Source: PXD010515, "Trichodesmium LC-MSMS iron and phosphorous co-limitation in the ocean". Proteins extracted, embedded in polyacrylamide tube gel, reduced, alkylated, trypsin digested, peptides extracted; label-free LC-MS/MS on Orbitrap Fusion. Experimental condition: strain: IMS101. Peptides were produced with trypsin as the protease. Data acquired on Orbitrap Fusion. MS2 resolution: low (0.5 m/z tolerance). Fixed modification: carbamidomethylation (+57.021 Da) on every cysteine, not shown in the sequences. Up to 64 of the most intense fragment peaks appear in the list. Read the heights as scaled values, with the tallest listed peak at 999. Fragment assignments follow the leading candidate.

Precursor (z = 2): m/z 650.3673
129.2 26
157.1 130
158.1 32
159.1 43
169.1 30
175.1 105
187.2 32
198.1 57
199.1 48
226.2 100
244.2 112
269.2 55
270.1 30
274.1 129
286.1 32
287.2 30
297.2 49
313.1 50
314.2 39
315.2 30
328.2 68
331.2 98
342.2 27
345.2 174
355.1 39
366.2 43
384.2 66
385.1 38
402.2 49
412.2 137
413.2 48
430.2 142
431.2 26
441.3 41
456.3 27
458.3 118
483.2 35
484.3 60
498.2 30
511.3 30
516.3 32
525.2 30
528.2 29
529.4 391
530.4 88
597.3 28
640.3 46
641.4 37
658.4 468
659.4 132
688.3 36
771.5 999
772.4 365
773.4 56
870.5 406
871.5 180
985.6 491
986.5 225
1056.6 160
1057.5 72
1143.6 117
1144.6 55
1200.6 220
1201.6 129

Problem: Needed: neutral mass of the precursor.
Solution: The m/z less the proton mass (1.00728), all multiplied by 2, is 1298.720 Da.

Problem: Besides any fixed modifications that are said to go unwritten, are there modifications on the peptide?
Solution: None.

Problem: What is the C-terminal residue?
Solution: Arginine, i.e. R.

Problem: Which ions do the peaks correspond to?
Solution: [(175.1, "y1 +R"), (345.2, "y3 +GI"), (458.3, "y4 +L"), (529.4, "y5 +A"), (658.4, "y6 +E"), (771.5, "y7 +L"), (870.5, "y8 +V"), (985.6, "y9 +D"), (1056.6, "y10 +A"), (1143.6, "y11 +S"), (1200.6, "y12 +G"), (157.1, "b2 +VG"), (244.2, "b3 +S"), (315.2, "b4 +A"), (430.2, "b5 +D"), (328.2, "y3-NH3"), (441.3, "y4-NH3"), (640.3, "y6-H2O"), (226.2, "b3-H2O"), (297.2, "b4-H2O"), (412.2, "b5-H2O"), (129.2, "a2"), (402.2, "a5"), (431.2, "b5 isotope"), (530.4, "y5 isotope"), (659.4, "y6 isotope"), (772.4, "y7 isotope"), (871.5, "y8 isotope"), (986.5, "y9 isotope"), (1057.5, "y10 isotope"), (1144.6, "y11 isotope"), (1201.6, "y12 isotope")]

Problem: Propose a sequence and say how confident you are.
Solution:
1. VGSADVLEALGIR 99%